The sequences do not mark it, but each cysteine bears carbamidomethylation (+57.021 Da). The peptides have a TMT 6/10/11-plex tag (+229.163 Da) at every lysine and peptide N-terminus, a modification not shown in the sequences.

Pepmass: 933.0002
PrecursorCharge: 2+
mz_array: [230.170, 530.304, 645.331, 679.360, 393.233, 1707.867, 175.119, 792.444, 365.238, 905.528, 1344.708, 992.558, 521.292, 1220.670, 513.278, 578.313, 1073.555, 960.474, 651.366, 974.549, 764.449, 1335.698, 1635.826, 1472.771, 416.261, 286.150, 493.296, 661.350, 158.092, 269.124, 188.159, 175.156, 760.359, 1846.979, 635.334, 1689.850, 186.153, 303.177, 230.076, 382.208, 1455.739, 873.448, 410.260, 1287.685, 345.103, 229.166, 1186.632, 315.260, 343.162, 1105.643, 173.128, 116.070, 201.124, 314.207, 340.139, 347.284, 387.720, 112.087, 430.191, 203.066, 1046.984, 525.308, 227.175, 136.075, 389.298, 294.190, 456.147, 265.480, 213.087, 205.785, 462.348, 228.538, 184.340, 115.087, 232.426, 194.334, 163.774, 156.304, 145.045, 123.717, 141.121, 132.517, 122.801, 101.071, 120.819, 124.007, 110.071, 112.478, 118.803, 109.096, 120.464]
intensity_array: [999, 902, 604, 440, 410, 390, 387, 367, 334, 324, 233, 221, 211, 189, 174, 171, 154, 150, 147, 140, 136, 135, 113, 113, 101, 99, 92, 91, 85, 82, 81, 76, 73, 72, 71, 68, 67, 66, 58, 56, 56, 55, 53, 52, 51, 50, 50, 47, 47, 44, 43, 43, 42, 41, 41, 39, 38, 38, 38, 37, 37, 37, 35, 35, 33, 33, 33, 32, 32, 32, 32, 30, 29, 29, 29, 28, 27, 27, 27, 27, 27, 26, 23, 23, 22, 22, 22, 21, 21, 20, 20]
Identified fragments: 175.119 -> y1, 303.177 -> y2, 416.261 -> y3, 530.304 -> y4, 645.331 -> y5, 760.359 -> y6, 873.448 -> y7, 960.474 -> y8, 1073.555 -> y9, 1186.632 -> y10, 1287.685 -> y11, 1344.708 -> y12, 1472.771 -> y13, 393.233 -> b1, 521.292 -> b2, 578.313 -> b3, 679.360 -> b4, 792.444 -> b5, 905.528 -> b6, 992.558 -> b7, 1105.643 -> b8, 1220.670 -> b9, 1335.698 -> b10, 158.092 -> y1-NH3, 286.150 -> y2-NH3, 513.278 -> y4-NH3, 1455.739 -> y13-NH3, 661.350 -> b4-H2O, 974.549 -> b7-H2O, 365.238 -> a1, 493.296 -> a2, 651.366 -> a4, 764.449 -> a5, 173.128 -> internal LS-CO, 201.124 -> internal LS, 227.175 -> internal IL, 230.076 -> internal DN, 314.207 -> internal ILS, 343.162 -> internal DNL, 345.103 -> internal DDN, 101.071 -> immonium Q, 112.087 -> immonium R-NH3, 136.075 -> immonium Y, 230.170 -> whole tag
Leading candidate: YQGTILSIDDNLQR (almost certain, 99%)
PTMs: only the fixed ones | Elemental formula: C78[13C]4H134N21[15N]O27 | Monoisotopic mass: 1863.9893 Da | Explained intensity: 79% | Bonds covered: 13 of 13

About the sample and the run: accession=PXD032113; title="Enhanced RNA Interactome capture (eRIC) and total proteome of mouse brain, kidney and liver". Species of origin: Mus musculus. Experimental condition: strain: C57BL/6J; genotype: wild type. The digest was prepared with trypsin. Tandem mass spectra were obtained on Orbitrap Fusion Lumos.